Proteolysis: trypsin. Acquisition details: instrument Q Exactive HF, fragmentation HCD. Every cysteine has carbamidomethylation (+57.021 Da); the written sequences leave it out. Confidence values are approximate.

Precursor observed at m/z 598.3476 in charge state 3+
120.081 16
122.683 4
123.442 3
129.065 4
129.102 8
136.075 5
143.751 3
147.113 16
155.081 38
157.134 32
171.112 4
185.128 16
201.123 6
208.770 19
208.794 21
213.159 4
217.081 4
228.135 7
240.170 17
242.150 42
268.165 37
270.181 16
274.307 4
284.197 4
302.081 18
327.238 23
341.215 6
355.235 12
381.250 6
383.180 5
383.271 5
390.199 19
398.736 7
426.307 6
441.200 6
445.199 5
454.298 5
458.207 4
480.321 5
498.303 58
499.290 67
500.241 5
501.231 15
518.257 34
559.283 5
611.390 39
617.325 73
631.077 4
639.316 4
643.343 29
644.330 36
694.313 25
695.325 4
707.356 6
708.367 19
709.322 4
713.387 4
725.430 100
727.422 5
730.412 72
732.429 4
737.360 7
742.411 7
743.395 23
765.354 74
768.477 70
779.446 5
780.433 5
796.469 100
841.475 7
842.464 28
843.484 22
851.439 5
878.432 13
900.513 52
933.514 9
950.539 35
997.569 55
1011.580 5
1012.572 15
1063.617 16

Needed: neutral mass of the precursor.
Neutral mass = 3 × (m/z − 1.00728) = 1792.021 Da.

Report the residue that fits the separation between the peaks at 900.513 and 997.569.
The spacing of 97.056 matches proline (P), whose residue mass is 97.053.

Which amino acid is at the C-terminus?
Lysine, K.

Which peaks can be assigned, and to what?
147.113,y1 +K
390.199,y3 +NE
518.257,y4 +Q
617.325,y5 +V
730.412,y6 +I
843.484,y7 +I
900.513,y8 +G
997.569,y9 +P
499.290,y9 2+
383.271,b3 +RLL
498.303,b4 +D
611.390,b5 +L
725.430,b6 +N
796.469,b7 +A
398.736,b7 2+
950.539,b9 +PG
1063.617,b10 +I
129.102,y1-H2O
500.241,y4-H2O
501.231,y4-NH3
713.387,y6-NH3
779.446,b7-NH3
933.514,b9-NH3
768.477,a7
155.081,int. PG
171.112,int. GI
213.159,int. IV
228.135,int. LN
268.165,int. PGI
284.197,int. GII
341.215,int. IVQ
381.250,int. PGII
480.321,int. PGIIV

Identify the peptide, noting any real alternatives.
RLLDLNAPGIIVQNEK [very strong]

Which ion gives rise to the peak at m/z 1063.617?
The signal at m/z 1063.617 corresponds to b10, namely the first 10 residues (RLLDLNAPGI), charge 1+.

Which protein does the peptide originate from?
DNA-directed RNA polymerase subunit beta' (rpoC, A0A3S6QT32, Liquorilactobacillus nagelii), residues 270 to 285 (not unique: other genes encoding it, 1).